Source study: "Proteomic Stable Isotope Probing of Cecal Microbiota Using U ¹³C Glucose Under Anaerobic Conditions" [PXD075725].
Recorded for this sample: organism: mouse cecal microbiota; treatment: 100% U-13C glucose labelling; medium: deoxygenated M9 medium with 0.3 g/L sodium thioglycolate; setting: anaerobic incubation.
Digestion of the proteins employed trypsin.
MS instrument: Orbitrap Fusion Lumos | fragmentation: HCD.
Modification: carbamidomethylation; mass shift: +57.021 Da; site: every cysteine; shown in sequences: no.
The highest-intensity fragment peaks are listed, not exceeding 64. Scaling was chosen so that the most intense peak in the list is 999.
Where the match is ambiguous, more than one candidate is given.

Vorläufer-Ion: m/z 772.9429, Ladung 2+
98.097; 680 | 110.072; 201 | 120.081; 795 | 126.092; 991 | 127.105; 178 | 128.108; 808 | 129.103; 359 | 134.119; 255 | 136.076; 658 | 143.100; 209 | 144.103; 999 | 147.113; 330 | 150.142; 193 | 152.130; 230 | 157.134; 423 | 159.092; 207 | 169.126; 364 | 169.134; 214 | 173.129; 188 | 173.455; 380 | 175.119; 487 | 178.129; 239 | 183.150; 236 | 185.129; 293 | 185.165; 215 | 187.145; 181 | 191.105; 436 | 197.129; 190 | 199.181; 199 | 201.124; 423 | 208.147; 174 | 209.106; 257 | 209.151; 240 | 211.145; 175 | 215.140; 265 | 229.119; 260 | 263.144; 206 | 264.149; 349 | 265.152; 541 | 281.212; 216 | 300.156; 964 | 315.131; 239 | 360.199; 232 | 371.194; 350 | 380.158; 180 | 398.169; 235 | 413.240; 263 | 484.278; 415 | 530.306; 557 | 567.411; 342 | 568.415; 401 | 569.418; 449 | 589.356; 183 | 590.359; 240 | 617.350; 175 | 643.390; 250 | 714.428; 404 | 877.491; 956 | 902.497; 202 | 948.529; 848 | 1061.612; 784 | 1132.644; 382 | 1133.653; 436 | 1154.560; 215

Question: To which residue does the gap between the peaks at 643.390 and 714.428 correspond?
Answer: gap=71.038; residue=alanine (A); residue mass=71.037

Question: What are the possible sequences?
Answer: ALDLALAYALGIGGAR
Assignment confidence: almost certain, 99%

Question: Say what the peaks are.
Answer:
  300.156 b3
  877.491 y9
  948.529 y10
  1061.612 y11
  136.076 immonium Y
  530.306 y6
  175.119 y1
  1133.653 y12 iso1
  157.134 a2
  484.278 b5
  714.428 y8
  1132.644 y12
  185.129 b2
  413.240 b4
  643.390 y7
  360.199 y4
  902.497 b9